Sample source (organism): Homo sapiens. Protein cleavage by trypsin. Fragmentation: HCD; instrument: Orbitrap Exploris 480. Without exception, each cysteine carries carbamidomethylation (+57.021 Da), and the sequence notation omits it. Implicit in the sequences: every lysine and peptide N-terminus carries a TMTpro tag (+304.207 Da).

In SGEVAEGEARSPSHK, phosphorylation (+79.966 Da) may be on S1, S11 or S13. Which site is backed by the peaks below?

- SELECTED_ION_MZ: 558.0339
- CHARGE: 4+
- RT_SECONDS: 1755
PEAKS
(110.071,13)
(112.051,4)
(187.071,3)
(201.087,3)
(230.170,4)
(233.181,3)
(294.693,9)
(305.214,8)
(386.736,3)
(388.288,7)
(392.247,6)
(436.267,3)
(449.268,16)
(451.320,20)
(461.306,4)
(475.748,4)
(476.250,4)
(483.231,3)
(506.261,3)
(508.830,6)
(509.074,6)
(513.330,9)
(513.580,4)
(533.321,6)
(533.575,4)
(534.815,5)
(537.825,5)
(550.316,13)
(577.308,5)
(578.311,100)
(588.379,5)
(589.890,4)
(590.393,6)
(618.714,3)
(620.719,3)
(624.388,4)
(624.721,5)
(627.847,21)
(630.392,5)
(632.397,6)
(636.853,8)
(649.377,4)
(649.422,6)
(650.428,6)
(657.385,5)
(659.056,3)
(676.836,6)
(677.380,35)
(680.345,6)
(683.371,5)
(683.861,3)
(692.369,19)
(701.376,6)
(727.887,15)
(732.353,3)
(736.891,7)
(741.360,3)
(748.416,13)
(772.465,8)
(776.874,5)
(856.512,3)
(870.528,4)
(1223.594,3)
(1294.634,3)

Site: S11. Peptide: SGEVAEGEARS[Phospho]PSHK. Modification at S11 explains y4^2+ at 386.736 and y4 at 772.465; modification at S13 does not. The site that agrees with b2 at 449.268, b3 at 578.311 and b4 at 677.380 is S11 and not S1.

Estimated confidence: confident, 99%
Marked peaks:
451.320  y1
588.379  y2
294.693  y2^2+
772.465  y4
386.736  y4^2+
676.836  y9^2+
741.360  y10^2+
776.874  y11^2+
392.247  b1
449.268  b2
578.311  b3
677.380  b4
748.416  b5
534.815  y7-98^2+
627.847  y9-98^2+
692.369  y10-98^2+
732.353  y10-18^2+
727.887  y11-98^2+
680.345  b11-98^2+
550.316  a3
187.071  internal-GE
201.087  internal-AE
110.071  immonium H
305.214  intact tag